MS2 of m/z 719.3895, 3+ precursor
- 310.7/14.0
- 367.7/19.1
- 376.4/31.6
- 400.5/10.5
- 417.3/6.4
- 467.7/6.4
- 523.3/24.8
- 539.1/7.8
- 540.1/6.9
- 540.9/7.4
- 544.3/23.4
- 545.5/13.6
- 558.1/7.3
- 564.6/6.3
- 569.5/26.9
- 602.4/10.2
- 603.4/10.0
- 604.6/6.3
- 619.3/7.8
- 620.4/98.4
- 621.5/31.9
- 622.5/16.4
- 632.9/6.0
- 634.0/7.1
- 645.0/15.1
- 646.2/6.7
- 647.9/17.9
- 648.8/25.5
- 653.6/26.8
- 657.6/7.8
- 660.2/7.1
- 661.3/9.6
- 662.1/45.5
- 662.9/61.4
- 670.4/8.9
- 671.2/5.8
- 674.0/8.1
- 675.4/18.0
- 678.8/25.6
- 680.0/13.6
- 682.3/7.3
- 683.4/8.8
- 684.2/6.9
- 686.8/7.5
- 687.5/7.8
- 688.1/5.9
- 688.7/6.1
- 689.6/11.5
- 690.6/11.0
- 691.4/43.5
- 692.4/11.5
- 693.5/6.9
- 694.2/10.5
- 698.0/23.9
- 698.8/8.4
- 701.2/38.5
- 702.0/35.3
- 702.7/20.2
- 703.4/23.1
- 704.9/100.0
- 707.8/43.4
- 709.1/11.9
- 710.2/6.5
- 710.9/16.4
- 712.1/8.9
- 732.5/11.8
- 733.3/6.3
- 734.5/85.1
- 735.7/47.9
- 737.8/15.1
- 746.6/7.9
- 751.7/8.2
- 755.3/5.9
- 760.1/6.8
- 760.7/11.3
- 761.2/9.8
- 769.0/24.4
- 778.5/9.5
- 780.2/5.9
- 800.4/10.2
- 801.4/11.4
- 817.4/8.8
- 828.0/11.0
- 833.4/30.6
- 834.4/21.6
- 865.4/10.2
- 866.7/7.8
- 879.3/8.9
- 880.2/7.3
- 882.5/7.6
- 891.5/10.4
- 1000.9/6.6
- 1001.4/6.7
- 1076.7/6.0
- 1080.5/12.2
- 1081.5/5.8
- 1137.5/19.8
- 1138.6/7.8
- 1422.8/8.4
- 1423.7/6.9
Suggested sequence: (+229.16)-SGAVFSSSQGWVNPFK(+229.16)
Estimated confidence: 0.99
Mods: a TMT 6/10/11-plex tag on the N-terminus and a TMT 6/10/11-plex tag on K16
Formula: C94[13C]8H152N22[15N]2O27
Precursor mass error: -0.1 ppm
Intensity explained: 39%
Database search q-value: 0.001
Protein match: WD repeat and HMG-box DNA-binding protein 1 (Wdhd1, P59328)
Location: 891-906
Protein's organism: Mus musculus
Explained peaks: 310.7 y3++; 367.7 y4++; 376.4 y1; 523.3 y2; 540.9 b9++; 544.3 b4; 569.5 b10++; 602.4 y3-H2O; 620.4 y3; 621.5 y3 isotope; 653.6 b11-H2O++; 662.1 b11++; 691.4 b5; 692.4 b5 isotope; 734.5 y4; 760.1 b13-H2O++; 769.0 b13++; 778.5 b6; 817.4 b14++; 833.4 y5; 865.4 b7; 1076.7 y7; 1080.5 b9; 1081.5 b9 isotope; 1137.5 b10; 1138.6 b10 isotope; 1422.8 b12; 1423.7 b12 isotope

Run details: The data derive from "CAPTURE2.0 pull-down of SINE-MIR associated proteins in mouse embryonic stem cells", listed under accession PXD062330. Material from Mus musculus was analysed. The sample: strain: embryonic stem cells; material: cells; extract: CAPTURE2.0 biotin pull-down (biotinylated dCas9 with MIR-targeting sgRNAs). The proteins had been digested by trypsin. The spectra come from Orbitrap Eclipse, and fragmentation was by CID. Fragment tolerance: 0.5 m/z.